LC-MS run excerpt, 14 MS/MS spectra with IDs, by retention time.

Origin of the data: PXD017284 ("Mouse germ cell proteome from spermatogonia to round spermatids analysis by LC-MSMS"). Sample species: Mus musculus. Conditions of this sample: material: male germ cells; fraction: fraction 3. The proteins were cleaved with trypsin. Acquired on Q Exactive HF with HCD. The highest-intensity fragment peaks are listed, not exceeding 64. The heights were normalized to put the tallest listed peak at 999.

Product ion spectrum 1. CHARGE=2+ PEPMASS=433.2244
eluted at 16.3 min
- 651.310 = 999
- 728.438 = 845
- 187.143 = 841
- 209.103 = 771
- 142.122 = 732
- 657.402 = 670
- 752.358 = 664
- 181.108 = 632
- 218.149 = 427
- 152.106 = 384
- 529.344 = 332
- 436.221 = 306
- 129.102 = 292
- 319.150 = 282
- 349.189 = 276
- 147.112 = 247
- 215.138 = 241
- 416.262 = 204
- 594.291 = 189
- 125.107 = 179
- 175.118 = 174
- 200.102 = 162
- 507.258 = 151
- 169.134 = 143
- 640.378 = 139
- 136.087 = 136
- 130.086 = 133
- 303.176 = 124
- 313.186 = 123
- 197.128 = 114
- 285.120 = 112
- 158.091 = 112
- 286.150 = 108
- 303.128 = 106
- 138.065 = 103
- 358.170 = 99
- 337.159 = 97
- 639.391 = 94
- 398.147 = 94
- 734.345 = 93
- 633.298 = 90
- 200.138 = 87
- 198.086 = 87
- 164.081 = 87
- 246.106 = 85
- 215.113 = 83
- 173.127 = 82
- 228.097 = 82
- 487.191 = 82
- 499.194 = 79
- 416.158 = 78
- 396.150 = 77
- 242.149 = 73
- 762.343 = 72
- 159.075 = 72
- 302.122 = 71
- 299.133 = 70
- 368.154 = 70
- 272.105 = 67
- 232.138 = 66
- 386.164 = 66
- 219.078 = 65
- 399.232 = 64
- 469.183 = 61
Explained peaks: y1-H2O 129.102; y1-NH3 130.086; y1 147.112; a2 187.143; b2-H2O 197.128; y2-H2O 200.138; b2 215.138; y2 218.149; internal TGS-H2O 228.097; internal TGS 246.106; internal GSAS 303.128; y3 349.189; y4 436.221; y5 507.258; y6 594.291; y7-H2O 633.298; y7 651.310; y8-H2O 734.345; y8 752.358
Interpretation: LTGSASMAK (prob. 99%)
Molecular formula: C35H64N10O13S
Monoisotopic mass: 864.4375 Da
Intensity explained: 39%
Bond coverage: 8 of 8
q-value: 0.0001

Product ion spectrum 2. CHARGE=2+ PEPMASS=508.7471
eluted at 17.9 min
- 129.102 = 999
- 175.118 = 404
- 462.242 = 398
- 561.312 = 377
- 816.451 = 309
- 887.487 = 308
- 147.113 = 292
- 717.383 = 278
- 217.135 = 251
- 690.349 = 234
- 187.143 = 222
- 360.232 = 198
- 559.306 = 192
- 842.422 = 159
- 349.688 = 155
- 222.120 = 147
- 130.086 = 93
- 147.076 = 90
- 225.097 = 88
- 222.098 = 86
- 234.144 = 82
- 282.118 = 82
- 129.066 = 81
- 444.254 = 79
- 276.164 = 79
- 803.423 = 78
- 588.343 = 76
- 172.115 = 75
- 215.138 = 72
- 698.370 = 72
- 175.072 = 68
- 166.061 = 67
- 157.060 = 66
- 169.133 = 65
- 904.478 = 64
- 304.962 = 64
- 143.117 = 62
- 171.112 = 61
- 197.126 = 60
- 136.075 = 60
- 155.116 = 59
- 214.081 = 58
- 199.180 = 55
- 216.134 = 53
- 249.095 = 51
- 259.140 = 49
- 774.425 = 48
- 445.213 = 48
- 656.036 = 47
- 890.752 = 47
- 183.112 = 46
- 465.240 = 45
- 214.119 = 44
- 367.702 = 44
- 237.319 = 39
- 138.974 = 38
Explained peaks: a2 147.076; b2-H2O 157.060; b2 175.072; y1 175.118; b3-H2O 214.081; y2-NH3 259.140; y2 276.164; internal GSH 282.118; y5(2+) 349.688; y3-NH3 445.213; y3 462.242; y8(2+) 465.240; y4 561.312; y5 698.370; y7 842.422
Interpretation: SSGSHVWTR (prob. 99%)
Molecular formula: C43H65N15O14
Monoisotopic mass: 1015.4835 Da
Intensity explained: 29%
Bond coverage: 7 of 8
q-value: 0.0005

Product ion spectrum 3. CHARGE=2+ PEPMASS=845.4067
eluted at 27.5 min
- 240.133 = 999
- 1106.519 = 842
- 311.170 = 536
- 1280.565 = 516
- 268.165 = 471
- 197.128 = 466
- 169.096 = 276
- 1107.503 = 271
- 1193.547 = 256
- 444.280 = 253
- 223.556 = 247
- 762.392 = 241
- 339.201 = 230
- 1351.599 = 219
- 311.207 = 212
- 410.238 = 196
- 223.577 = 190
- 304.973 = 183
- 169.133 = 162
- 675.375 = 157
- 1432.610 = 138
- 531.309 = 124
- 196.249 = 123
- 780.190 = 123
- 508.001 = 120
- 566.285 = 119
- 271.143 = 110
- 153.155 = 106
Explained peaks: internal PA 169.096; a2 169.133; b2 197.128; internal PAA 240.133; b3 268.165; internal PAAA 311.170; a4 311.207; b4 339.201; b5 410.238; y4 444.280; y5 531.309; b7-H2O 566.285; y7 675.375; y8 762.392; y11 1106.519; y12 1193.547; y13 1280.565; y14 1351.599
Interpretation: VPAAASSPSC(cam)SGSSPSLK (prob. 99%)
Molecular formula: C69H116N20O27S
Monoisotopic mass: 1688.8039 Da
Intensity explained: 80%
Bond coverage: 10 of 17
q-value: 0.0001

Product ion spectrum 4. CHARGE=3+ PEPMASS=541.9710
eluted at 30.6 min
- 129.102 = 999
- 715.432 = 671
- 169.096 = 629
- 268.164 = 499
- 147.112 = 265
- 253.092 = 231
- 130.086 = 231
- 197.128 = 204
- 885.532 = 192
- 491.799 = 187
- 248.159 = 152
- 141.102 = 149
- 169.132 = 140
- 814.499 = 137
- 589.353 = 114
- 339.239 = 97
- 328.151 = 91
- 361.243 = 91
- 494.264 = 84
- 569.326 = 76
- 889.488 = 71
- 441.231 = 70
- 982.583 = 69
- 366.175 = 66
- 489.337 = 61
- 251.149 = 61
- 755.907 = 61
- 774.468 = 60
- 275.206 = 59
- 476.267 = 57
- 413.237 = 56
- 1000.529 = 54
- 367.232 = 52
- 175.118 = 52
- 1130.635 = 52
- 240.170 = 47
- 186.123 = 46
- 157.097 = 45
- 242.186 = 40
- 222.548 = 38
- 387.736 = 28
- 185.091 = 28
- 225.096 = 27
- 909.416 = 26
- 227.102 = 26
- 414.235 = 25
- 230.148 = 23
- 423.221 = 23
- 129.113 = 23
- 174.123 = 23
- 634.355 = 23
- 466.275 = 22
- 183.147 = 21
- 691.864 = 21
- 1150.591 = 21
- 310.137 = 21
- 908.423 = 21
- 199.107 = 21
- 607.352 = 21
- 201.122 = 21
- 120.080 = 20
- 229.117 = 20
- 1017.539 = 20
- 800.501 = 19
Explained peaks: y1-H2O 129.102; y1-NH3 130.086; y1 147.112; y2-NH3 201.122; y4(2+) 230.148; b2 242.186; b5-H2O 589.353; b5 607.352; y12(2+) 691.864; y13(2+) 755.907; y8 889.488; y9-NH3 1000.529; y9 1017.539
Interpretation: LKEHVQSLETQIAK (prob. 90%)
Molecular formula: C71H122N20O23
Monoisotopic mass: 1622.8992 Da
Intensity explained: 28%
Bond coverage: 6 of 13
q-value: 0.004

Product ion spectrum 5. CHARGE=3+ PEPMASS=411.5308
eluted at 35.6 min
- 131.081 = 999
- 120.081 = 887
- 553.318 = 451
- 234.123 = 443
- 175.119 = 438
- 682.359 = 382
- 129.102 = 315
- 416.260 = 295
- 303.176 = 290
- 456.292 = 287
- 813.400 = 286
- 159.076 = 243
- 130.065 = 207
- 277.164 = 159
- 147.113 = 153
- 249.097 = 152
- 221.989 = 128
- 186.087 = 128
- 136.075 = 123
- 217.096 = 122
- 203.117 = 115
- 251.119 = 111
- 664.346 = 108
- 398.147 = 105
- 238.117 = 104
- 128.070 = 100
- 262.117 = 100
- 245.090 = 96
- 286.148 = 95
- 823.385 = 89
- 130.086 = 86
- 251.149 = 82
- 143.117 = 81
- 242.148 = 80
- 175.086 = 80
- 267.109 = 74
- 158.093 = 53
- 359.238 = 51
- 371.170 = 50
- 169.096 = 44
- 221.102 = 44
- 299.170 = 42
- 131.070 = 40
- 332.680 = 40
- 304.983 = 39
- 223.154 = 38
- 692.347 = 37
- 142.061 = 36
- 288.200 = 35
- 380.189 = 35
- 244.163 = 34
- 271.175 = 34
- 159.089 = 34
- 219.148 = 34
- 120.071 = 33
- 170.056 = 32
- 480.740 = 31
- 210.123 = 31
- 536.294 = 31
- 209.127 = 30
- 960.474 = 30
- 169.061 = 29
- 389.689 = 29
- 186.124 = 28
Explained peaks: imm F 120.081; a2 131.081; y1-NH3 158.093; b2 159.076; y1 175.119; internal AN 186.087; internal HI-CO 223.154; internal NF-CO 234.123; internal IQ 242.148; internal EH-H2O 249.097; internal HI 251.149; internal NF 262.117; internal EH 267.109; y4(2+) 277.164; y2-NH3 286.148; y2 303.176; y5-H2O(2+) 332.680; internal EHI 380.189; internal MEH 398.147; y3 416.260; y7(2+) 480.740; y4-NH3 536.294; y4 553.318; y5-H2O 664.346; y5 682.359; y6 813.400; y7 960.474
Interpretation: SANFMEHIQR (prob. 99%)
Molecular formula: C52H81N17O16S
Monoisotopic mass: 1231.5768 Da
Intensity explained: 67%
Bond coverage: 8 of 9
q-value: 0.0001

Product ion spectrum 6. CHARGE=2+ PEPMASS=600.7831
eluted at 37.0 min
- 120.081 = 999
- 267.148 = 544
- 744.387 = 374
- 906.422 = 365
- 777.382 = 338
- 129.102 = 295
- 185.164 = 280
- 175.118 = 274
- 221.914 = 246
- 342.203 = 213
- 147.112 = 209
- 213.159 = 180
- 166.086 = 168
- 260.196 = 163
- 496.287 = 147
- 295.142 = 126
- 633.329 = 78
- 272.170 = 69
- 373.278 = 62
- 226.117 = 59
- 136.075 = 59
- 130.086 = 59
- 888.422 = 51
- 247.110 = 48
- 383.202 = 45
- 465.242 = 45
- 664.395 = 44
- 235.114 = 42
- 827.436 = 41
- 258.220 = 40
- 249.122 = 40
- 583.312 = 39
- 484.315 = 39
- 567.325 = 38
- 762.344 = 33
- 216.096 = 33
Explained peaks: imm F 120.081; y1 175.118; a2 267.148; b2 295.142; y7 633.329; y9 777.382; y10 906.422
Interpretation: FFEGSGSGGSLR (prob. 90%)
Molecular formula: C52H77N15O18
Monoisotopic mass: 1199.5571 Da
Intensity explained: 46%
Bond coverage: 4 of 11
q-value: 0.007

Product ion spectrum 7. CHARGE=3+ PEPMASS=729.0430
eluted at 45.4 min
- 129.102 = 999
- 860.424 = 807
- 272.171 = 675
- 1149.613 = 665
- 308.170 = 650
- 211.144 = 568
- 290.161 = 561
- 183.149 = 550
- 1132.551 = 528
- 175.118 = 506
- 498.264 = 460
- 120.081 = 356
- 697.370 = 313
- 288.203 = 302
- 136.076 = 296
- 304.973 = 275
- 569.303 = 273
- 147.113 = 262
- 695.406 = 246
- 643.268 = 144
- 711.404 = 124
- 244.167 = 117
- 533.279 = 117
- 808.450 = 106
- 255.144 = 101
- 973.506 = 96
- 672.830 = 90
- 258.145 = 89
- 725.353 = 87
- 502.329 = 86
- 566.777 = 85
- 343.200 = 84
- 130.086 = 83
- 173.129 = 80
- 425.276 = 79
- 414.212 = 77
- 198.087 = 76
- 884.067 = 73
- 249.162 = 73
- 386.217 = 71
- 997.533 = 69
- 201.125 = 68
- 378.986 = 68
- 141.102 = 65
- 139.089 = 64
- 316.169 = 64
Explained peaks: imm Y 136.076; y1 175.118; y2-NH3 255.144; y2 272.171; y4 498.264; y5 569.303; y7 860.424; y8 973.506; b10 997.533
Interpretation: IKPSQSAGDINTIYQAPEPR (prob. 90%)
Molecular formula: C95H153N27O32
Monoisotopic mass: 2184.1175 Da
Intensity explained: 28%
Bond coverage: 7 of 19
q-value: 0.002

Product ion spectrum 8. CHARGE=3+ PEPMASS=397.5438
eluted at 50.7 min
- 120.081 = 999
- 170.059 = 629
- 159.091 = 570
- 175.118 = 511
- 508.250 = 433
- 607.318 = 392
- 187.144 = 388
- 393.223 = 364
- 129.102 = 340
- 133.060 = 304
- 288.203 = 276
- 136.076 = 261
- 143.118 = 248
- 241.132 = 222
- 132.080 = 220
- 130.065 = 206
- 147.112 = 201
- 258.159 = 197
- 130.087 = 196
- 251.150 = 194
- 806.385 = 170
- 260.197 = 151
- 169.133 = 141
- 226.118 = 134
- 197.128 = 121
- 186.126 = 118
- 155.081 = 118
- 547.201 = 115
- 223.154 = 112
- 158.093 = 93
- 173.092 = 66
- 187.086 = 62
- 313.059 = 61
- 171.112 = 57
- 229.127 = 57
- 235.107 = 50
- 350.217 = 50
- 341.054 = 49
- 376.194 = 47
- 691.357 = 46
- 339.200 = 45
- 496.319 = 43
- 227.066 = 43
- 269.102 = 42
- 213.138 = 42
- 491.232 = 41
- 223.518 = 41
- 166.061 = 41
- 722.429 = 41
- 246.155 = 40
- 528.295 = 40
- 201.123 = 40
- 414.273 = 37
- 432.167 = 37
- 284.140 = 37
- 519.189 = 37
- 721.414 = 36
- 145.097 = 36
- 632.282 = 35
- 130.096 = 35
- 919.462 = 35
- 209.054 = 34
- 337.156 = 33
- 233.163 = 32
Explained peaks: y1-H2O 129.102; y1-NH3 130.087; imm Y 136.076; a2 143.118; y1 147.112; b2 171.112; y2 260.197; y4 528.295; y5 691.357; y6 806.385; y7 919.462
Interpretation: VATLDYMHLK (prob. 90%)
Molecular formula: C54H87N13O15S
Monoisotopic mass: 1189.6165 Da
Intensity explained: 18%
Bond coverage: 7 of 9
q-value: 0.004

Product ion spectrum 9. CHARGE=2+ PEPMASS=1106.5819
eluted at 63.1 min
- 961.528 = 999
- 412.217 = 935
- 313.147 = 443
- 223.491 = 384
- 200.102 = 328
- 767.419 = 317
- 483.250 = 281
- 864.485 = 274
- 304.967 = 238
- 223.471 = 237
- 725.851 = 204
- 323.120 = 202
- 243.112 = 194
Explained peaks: internal AQ 200.102; b3 313.147; b4 412.217; b5 483.250; y7 767.419; y8 864.485; y9 961.528
Interpretation: (ac)-AAQVAPAAASSLGNPPPPPSELK (prob. 90%)
Molecular formula: C98H158N26O32
Monoisotopic mass: 2211.1535 Da
Intensity explained: 71%
Bond coverage: 6 of 22
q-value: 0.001

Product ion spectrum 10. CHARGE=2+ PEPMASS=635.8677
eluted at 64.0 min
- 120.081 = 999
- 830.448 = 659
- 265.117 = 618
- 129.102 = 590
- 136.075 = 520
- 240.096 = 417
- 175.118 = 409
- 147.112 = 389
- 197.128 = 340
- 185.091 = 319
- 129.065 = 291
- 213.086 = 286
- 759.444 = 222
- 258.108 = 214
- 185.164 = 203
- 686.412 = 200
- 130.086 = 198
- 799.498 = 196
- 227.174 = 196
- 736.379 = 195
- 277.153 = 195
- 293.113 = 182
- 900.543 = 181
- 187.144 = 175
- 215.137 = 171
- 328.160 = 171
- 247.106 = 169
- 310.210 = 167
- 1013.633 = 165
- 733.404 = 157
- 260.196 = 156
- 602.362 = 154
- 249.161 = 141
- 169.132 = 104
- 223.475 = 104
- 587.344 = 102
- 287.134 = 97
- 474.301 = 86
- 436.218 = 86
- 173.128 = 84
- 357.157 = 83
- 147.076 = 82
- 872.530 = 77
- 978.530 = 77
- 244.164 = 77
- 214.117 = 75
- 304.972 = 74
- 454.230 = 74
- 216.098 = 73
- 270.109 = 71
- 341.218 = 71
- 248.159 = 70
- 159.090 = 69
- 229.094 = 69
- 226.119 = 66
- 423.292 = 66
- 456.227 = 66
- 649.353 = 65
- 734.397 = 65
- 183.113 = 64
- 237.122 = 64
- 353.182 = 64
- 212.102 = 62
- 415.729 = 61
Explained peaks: y1-H2O 129.102; y1-NH3 130.086; y1 147.112; b2-H2O 240.096; b2 258.108; y2 260.196; b3-H2O 353.182; b4-H2O 454.230; y5 587.344; y6 686.412; y7 799.498; y8 900.543; y9 1013.633
Interpretation: EQLTLVNNVLK (prob. 99%)
Molecular formula: C56H99N15O18
Monoisotopic mass: 1269.7293 Da
Intensity explained: 25%
Bond coverage: 7 of 10
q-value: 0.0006

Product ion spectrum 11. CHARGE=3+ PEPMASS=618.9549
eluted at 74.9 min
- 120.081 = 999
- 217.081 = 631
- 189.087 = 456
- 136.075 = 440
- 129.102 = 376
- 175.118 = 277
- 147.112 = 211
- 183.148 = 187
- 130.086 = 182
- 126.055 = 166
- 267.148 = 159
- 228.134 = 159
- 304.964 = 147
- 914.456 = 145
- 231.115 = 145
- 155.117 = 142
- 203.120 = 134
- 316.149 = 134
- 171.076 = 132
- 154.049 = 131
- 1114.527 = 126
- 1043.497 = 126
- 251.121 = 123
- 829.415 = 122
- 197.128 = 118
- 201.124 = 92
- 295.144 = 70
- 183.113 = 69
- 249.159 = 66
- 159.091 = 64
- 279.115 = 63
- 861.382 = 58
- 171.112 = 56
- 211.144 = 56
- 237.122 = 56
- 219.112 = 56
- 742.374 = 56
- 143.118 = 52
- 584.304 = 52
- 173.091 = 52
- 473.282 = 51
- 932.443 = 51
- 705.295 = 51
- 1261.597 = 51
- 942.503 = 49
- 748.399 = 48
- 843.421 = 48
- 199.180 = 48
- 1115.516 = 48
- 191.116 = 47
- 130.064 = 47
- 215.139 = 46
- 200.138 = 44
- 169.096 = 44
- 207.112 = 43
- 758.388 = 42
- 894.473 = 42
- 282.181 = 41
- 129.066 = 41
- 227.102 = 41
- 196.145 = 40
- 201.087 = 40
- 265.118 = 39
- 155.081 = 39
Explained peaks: imm F 120.081; y1-H2O 129.102; y1-NH3 130.086; y1 147.112; a2 189.087; b2 217.081; b3 316.149; y6 742.374; y7 843.421; y8 914.456; y9 1043.497; y10 1114.527; y11 1261.597
Interpretation: SEVMFFAEATSHLEEK (prob. 99%)
Molecular formula: C82H123N19O28S
Monoisotopic mass: 1853.8506 Da
Intensity explained: 44%
Bond coverage: 9 of 15
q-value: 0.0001

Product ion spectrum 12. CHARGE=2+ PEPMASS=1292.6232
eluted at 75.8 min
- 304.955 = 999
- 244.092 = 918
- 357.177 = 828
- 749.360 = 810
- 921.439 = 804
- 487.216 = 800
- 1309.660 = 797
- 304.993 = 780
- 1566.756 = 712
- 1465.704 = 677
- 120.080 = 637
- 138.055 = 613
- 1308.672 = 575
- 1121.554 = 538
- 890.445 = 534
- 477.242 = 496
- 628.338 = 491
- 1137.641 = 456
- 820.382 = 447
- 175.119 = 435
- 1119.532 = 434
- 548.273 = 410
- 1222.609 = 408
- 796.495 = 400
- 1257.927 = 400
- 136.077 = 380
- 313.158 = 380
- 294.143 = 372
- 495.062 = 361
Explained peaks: imm F 120.080; b2 244.092; b3 357.177; y4 477.242; b4-NH3 487.216; y5 548.273; y8 749.360; y9 820.382; y10 921.439; b10 1119.532; y12 1121.554; y13 1222.609; y16 1465.704; y17 1566.756
Interpretation: QDLFAVDTQTGSVTSLTAGGSAGSWK (prob. 90%)
Molecular formula: C111H174N30O41
Monoisotopic mass: 2583.2453 Da
Intensity explained: 53%
Bond coverage: 11 of 25
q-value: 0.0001

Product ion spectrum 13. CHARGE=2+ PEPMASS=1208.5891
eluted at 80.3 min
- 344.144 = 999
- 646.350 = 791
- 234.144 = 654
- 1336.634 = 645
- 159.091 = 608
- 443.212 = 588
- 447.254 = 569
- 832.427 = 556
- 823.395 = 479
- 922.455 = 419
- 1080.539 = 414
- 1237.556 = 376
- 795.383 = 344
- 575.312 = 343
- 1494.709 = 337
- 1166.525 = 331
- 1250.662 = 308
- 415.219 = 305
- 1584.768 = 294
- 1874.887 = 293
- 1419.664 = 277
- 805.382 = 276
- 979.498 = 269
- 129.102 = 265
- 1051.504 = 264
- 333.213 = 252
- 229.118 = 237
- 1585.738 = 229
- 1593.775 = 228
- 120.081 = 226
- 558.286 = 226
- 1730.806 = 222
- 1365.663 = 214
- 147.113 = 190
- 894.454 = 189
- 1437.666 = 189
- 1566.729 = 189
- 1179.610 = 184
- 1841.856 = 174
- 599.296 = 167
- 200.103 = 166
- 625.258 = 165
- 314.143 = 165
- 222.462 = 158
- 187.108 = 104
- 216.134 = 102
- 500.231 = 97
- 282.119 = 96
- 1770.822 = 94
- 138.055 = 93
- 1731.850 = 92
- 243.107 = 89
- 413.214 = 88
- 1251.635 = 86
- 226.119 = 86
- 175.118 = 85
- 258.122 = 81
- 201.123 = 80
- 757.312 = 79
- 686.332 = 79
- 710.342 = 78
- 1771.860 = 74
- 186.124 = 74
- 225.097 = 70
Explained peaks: imm F 120.081; y1-H2O 129.102; y1 147.113; imm W 159.091; internal VS 187.108; internal AQ 200.103; a2 201.123; y2-H2O 216.134; internal SH 225.097; b2 229.118; y2 234.144; internal QN 243.107; internal WA 258.122; internal GSH 282.119; internal AQN 314.143; y3 333.213; b3 344.144; internal AQNV 413.214; a4 415.219; b4 443.212; y4 447.254; y5-NH3 558.286; y5 575.312; b6 599.296; y6 646.350; b7 686.332; b14-H2O(2+) 710.342; b8-H2O 805.382; b8 823.395; y7 832.427; b9 922.455; y8 979.498; b10 1051.504; y9 1080.539; b11 1166.525; y10 1179.610; b12 1237.556; y11 1250.662; b13 1336.634; y12 1365.663; b14-H2O 1419.664; b14 1437.666; y13 1494.709; b15-H2O 1566.729; b15 1584.768; y14 1593.775; b16 1770.822; b17 1841.856; y17 1874.887
Interpretation: VEDVVGSHVEDAVTFWAQNVSK (prob. 99%)
Molecular formula: C107H162N28O36
Monoisotopic mass: 2415.1707 Da
Intensity explained: 87%
Bond coverage: 20 of 21
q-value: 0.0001

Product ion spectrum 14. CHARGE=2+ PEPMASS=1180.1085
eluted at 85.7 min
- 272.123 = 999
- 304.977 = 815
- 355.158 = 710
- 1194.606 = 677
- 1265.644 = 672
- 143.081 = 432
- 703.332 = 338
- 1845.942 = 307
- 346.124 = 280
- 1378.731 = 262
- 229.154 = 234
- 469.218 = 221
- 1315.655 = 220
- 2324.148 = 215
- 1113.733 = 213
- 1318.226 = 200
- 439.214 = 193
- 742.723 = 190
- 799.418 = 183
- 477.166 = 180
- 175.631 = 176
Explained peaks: b2 143.081; b3 272.123; internal PEQ 355.158; y3 439.214; y10 1194.606; y11 1265.644; y12 1378.731; y16 1845.942
Interpretation: AAELEPEQLLAWQGLASLYEK (prob. 90%)
Molecular formula: C108H167N25O34
Monoisotopic mass: 2358.2107 Da
Intensity explained: 55%
Bond coverage: 7 of 20
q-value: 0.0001